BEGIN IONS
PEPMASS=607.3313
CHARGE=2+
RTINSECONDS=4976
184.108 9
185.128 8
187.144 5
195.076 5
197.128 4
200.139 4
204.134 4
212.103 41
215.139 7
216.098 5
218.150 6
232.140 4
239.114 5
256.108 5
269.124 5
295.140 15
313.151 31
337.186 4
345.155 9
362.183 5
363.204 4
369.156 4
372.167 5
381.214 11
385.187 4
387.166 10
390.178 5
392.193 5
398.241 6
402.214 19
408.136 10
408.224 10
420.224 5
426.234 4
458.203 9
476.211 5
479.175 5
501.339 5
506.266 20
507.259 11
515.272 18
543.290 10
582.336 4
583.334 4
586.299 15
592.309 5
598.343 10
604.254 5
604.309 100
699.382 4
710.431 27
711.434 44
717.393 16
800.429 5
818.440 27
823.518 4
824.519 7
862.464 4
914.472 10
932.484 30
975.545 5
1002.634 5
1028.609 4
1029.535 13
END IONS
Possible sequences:
#1 LAPNTLPSW(ox)AK: highly likely
Formula: C56H88N14O16
Calculated monoisotopic mass: 1212.6503 Da
Cleavages seen: 8 of 10
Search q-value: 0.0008
Protein: Branched-chain-amino-acid aminotransferase (ilvE, Q8KC21)
Residues: 147-157
Organism: Chlorobaculum tepidum
Measured neutral mass: 1212.648 Da
Stretches of unproven order: L1-A2, A10-K11
Fragment matches: 184.108 [int(PN-CO)]; 185.128 [b2]; 187.144 [int(TL-CO)]; 197.128 [int(TL-H2O)]; 200.139 [y2-H2O]; 212.103 [int(PN)]; 215.139 [int(TL)]; 216.098 [int(NT)]; 218.150 [y2]; 295.140 [int(PNT-H2O)]; 313.151 [int(PNT)]; 369.156 [int(PSW(ox)-H2O)]; 387.166 [int(PSW(ox))]; 402.214 [y3-H2O]; 420.224 [y3]; 426.234 [int(PNTL)]; 458.203 [int(PSW(ox)A)]; 506.266 [y9-H2O++]; 507.259 [y4]; 515.272 [y9++]; 586.299 [y5-H2O]; 604.309 [y5]; 699.382 [y6-H2O]; 717.393 [y6]; 800.429 [y7-H2O]; 818.440 [y7]; 914.472 [y8-H2O]; 932.484 [y8]; 1029.535 [y9]

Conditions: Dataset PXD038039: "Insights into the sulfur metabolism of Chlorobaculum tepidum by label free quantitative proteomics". The sample was sourced from Chlorobaculum tepidum TLS. Protease for the digest: trypsin. Fragmented by HCD.